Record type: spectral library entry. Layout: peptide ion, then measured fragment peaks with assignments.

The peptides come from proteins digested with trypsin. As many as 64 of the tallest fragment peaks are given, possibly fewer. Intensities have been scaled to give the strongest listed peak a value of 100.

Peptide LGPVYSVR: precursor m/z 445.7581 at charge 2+
86.0964	13.1 = immonium L/I
127.0883	4.7
136.0780	6.5 = immonium Y
155.0780	3.7
159.1093	5.6
169.1310	9.3
175.1189	19.6 = y1
197.1248	6.5
226.1523	4.7
231.8623	10.3
249.8729	100.0
254.1492	4.7 = int. GPV
257.1577	8.2 = y2-NH3
329.8352	3.7
332.1618	2.8
344.1923	8.4 = y3-NH3
347.8525	21.5
361.2219	8.4 = y3
362.8234	1.9
365.2252	2.8
389.2272	2.8 = y7++
481.9489	1.9
507.2610	2.8 = y4-NH3
518.2735	1.9
524.2849	44.0 = y4
589.3311	1.9
593.3147	1.9
602.3086	1.9
623.3561	34.5 = y5
633.3323	2.8
720.4123	7.5 = y6
747.3007	1.9
777.4266	20.5 = y7
962.4614	1.5
Assignment confidence: very strong, 99%

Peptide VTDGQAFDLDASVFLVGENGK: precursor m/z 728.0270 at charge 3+
86.0957	74.6 = immonium L/I
120.0782	78.6 = immonium F
129.0994	29.6 = y1-H2O
136.0667	47.5
175.1173	18.5
186.0871	25.9 = int. GQ
187.0683	33.3 = int. DA
201.1217	48.0 = b2
204.1329	48.0 = y2
217.0795	18.5 = int. TD
229.1201	18.5 = int. DL
233.1617	57.5
244.0910	33.5 = int. EN
245.0756	18.5
256.0797	18.7
256.1299	18.5
257.1157	18.5
261.1388	22.2
263.1071	18.5 = int. FD
283.1450	18.5
291.1305	21.5
301.1169	37.2 = int. DGQ
301.1566	42.4 = y3-NH3
316.1331	22.2
318.1732	29.6 = y3
330.1720	18.5
334.1418	18.5 = int. AFD
372.1418	18.7
412.1800	23.3
429.2039	40.6 = y4-H2O
438.1823	25.9
440.1714	20.8
447.2212	29.8 = y4
487.2292	29.6 = y5-NH3
501.2278	14.8 = b5
504.2375	85.2 = y5
511.2274	14.8
554.2590	22.2 = b6-H2O
568.2691	18.5
572.2696	29.6 = b6
585.2866	18.5 = y6-H2O
603.3128	100.0 = y6
615.2769	13.3
628.3107	13.2
691.3228	11.1
698.4099	15.7 = y7-H2O
716.3994	44.4 = y7
718.2827	11.1
735.3488	11.1
834.3611	18.5 = b8
846.4261	14.8 = y8-NH3
863.4813	51.8 = y8
864.4663	14.8
901.4658	7.4
933.4202	7.4
947.4616	7.4 = b9
969.4932	7.4
974.4443	7.4
976.4958	7.4
984.4243	7.4
1015.4310	7.4
1062.4918	7.4 = b10
1104.4741	7.4
1202.5483	11.1 = b12-H2O
Assignment confidence: very strong, 99%